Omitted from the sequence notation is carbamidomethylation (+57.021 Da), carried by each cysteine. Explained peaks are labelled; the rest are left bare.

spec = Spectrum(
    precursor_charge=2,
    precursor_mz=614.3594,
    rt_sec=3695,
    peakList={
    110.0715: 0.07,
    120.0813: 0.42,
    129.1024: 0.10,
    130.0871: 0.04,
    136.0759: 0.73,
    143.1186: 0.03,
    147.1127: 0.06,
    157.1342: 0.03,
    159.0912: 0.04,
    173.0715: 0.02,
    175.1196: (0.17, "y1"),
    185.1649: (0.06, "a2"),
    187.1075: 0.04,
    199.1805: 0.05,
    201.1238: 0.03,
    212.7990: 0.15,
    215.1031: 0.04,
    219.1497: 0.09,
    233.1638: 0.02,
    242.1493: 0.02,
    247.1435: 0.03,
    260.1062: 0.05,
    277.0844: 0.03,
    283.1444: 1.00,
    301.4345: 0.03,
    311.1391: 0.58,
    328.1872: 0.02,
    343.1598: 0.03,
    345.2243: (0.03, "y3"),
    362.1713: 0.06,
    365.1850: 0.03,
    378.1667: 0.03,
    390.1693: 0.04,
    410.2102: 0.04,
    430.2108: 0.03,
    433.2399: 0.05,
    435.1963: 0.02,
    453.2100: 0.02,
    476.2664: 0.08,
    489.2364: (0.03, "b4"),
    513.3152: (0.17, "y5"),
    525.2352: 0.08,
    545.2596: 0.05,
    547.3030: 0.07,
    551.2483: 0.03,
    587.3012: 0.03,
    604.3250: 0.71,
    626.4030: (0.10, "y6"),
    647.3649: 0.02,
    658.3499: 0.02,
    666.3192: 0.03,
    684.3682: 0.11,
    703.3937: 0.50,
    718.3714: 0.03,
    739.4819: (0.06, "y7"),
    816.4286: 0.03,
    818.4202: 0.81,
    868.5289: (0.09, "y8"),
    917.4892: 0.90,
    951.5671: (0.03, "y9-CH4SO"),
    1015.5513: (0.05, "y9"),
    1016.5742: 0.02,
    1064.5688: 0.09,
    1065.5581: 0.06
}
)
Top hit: LVM(+15.99)ELLPAGLR
How sure: 90%
Chemical formula: C55H98N14O15S | Monoisotopic mass: 1226.7057 Da | Mass error: -1.2 ppm | Bond coverage: 7 of 10 | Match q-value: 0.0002 | Protein: Sodium/myo-inositol cotransporter 2 (slc5a11, Q5U3A9) | Neutral mass: 1226.704 Da | Order not shown by the fragments: L1-V2, P7-A8, G9-L10
Probable co-eluting peptide: YFVDVGAMAVR, 2+, precursor 614.31. Ions: b2 311.1391, b3 410.2102, y4 476.2664, b4 525.2352, y5 547.3030, y6 604.3250, y7 703.3937, y8 818.4202, y9 917.4892

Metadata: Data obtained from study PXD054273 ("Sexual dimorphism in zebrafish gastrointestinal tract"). Taxon: Danio rerio. Conditions of this sample: material: gastrointestinal tract. The sample was digested using trypsin. MS2 spectra: HCD, acquired on Q Exactive HF.